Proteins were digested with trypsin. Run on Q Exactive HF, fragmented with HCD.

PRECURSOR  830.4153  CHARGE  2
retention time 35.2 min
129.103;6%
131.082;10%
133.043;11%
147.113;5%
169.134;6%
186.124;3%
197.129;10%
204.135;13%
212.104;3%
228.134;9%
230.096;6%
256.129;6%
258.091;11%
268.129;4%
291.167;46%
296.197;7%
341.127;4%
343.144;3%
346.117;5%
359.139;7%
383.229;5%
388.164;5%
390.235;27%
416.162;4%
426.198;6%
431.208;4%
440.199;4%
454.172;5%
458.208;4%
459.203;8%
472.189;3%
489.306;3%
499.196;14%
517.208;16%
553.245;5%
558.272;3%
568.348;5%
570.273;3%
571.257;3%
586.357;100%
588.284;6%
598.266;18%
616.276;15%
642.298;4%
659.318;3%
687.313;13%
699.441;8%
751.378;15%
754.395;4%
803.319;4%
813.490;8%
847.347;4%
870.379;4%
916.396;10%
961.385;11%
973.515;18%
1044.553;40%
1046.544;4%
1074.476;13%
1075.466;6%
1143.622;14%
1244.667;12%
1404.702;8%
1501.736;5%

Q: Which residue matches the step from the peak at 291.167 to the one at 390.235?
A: Observed 99.068, residue mass 99.068, matched to valine (V).

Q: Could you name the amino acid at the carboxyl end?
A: Lysine (K)

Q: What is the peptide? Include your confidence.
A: [Carbamidomethyl]-TPC[Carbamidomethyl]TVAC[Carbamidomethyl]NIPVVSGK 0.90

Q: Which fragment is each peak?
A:
* 129.103 = y1-H2O
* 131.082 = a1
* 133.043 = Imm-C(cam)
* 147.113 = y1
* 169.134 = internal PV-CO
* 186.124 = y2-H2O
* 197.129 = internal PV
* 204.135 = y2
* 228.134 = a2
* 230.096 = internal PC[Carbamidomethyl]-CO
* 256.129 = b2
* 258.091 = internal PC[Carbamidomethyl]
* 291.167 = y3
* 296.197 = internal PVV
* 341.127 = internal PC[Carbamidomethyl]T-H2O
* 346.117 = internal AC[Carbamidomethyl]N
* 359.139 = internal PC[Carbamidomethyl]T
* 383.229 = internal PVVS
* 388.164 = a3
* 390.235 = y4
* 416.162 = b3
* 458.208 = internal PC[Carbamidomethyl]TV
* 459.203 = internal AC[Carbamidomethyl]NI
* 489.306 = y5
* 499.196 = b4-H2O
* 517.208 = b4
* 568.348 = y6-H2O
* 586.357 = y6
* 588.284 = a5
* 598.266 = b5-H2O
* 616.276 = b5
* 659.318 = a6
* 687.313 = b6
* 699.441 = y7
* 751.378 = y14^2
* 813.490 = y8
* 847.347 = b7
* 961.385 = b8
* 973.515 = y9
* 1044.553 = y10
* 1074.476 = b9
* 1143.622 = y11
* 1244.667 = y12
* 1404.702 = y13

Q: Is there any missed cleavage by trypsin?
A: No site was missed.

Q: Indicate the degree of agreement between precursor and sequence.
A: m/z (calc) = 830.4133; error = +2.4 ppm.

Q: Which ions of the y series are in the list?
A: y1, y2, y3, y4, y5, y6, y7, y8, y9, y10, y11, y12, y13 and y14.

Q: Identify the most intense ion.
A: That's y6 at m/z 586.357, in other words the last 6 residues (PVVSGK), charge 1+.